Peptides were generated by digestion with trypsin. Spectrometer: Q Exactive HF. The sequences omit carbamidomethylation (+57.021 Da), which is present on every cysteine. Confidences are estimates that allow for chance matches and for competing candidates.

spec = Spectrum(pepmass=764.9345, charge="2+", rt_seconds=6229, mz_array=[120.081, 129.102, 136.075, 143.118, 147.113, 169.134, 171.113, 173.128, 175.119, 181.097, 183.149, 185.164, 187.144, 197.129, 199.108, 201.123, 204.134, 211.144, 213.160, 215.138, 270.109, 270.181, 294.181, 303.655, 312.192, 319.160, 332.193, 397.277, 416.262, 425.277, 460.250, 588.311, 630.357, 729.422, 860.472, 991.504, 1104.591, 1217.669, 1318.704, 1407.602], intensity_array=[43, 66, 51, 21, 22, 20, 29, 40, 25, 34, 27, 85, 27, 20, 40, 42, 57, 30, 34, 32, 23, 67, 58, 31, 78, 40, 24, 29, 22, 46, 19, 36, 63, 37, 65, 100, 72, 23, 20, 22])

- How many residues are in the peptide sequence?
  Length: 15 residues.

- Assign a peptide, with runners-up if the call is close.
  IPTIIMMVGLQGAGK, 99%

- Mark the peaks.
  - y1, 147.11
- y2, 204.13
- y4, 332.19
- y5, 460.25
- y7, 630.36
- y8, 729.42
- y9, 860.47
- y10, 991.50
- y11, 1104.59
- y12, 1217.67
- y13, 1318.70
- b2, 211.14
- b3, 312.19
- b4, 425.28
- y1-H2O, 129.10
- b3-H2O, 294.18
- a2, 183.15
- internal GL-CO, 143.12
- internal GL, 171.11
- internal PT-H2O, 181.10
- internal TI-CO, 187.14
- internal TI-H2O, 197.13
- internal PT, 199.11
- internal TI, 215.14
- internal VGL, 270.18

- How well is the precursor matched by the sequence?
  The mass error is +1.8 ppm, as the calculated m/z is 764.9331.

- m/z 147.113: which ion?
  Peak at m/z 147.113, assigned y1: the last residue (K), charge 1+.

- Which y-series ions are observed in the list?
  y1, y2, y4, y5, y7, y8, y9, y10, y11, y12 and y13.